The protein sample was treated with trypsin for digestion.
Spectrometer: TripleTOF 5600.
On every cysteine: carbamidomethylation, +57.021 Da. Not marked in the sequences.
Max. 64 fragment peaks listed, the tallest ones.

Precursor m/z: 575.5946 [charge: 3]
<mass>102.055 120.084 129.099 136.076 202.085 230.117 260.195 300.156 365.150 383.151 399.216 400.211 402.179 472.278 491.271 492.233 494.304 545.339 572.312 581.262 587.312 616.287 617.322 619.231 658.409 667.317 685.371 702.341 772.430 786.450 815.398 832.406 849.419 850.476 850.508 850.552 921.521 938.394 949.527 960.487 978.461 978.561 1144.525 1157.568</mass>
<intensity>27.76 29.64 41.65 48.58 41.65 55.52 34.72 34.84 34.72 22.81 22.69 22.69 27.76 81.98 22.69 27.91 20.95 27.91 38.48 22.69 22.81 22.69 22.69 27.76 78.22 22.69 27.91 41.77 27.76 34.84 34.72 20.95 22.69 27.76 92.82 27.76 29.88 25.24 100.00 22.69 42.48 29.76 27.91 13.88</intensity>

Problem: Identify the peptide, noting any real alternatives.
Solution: CIQCGQYLDDPDLK
Certainty: 99%

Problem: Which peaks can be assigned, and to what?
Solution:
* 136.08 = imm. Y
* 260.20 = y2
* 402.18 = b3
* 472.28 = y4
* 587.31 = y5
* 619.23 = b5
* 702.34 = y6
* 815.40 = y7
* 978.46 = y8

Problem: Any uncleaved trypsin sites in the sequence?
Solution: None.

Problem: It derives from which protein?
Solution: DNA (cytosine-5)-methyltransferase 1 (DNMT1, P26358), residues 353 to 366.